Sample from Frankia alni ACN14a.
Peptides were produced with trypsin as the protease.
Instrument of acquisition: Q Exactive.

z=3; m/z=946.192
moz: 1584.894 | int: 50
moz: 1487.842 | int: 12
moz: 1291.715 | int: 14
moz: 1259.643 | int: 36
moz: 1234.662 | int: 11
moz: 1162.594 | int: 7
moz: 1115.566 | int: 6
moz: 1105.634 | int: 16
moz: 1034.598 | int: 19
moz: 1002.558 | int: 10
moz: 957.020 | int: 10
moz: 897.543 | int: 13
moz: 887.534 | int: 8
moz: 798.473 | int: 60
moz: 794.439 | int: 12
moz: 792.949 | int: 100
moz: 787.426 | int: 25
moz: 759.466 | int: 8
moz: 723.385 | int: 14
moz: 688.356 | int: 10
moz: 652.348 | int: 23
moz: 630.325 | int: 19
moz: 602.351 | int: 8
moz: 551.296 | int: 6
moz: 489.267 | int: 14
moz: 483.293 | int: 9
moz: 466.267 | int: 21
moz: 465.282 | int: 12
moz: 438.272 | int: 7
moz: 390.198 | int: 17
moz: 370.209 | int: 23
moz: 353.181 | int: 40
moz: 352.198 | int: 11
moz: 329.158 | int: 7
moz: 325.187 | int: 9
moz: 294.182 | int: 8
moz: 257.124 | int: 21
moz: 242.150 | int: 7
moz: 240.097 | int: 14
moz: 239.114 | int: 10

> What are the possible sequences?
QQLLWAALGAAEPPVWAHVPVIVNEK (prob. 99%)

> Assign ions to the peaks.
792.949 -> y14++, 798.473 -> y7, 1584.894 -> y14, 353.181 -> b3-NH3, 652.348 -> b5-NH3, 370.209 -> b3, 466.267 -> b4-NH3, 257.124 -> b2, 1034.598 -> y9, 390.198 -> y3, 1105.634 -> y10, 1291.715 -> y11, 489.267 -> y4, 240.097 -> b2-NH3, 723.385 -> b6-NH3, 897.543 -> y8, 1487.842 -> y13, 465.282 -> b4-H2O, 352.198 -> b3-H2O, 1234.662 -> b12-H2O, 957.020 -> y18++, 239.114 -> b2-H2O, 688.356 -> internal PPVWAH, 483.293 -> b4, 294.182 -> internal PPV, 602.351 -> y5, 242.150 -> internal QL, 551.296 -> internal PPVWA
Looks chimeric with: MISEPLC(cam)LFDC(cam)DVPC(cam)DGATAVIISR (3+), giving 887.534 -> y9, 1002.558 -> y10, 1162.594 -> y11, 1259.643 -> y12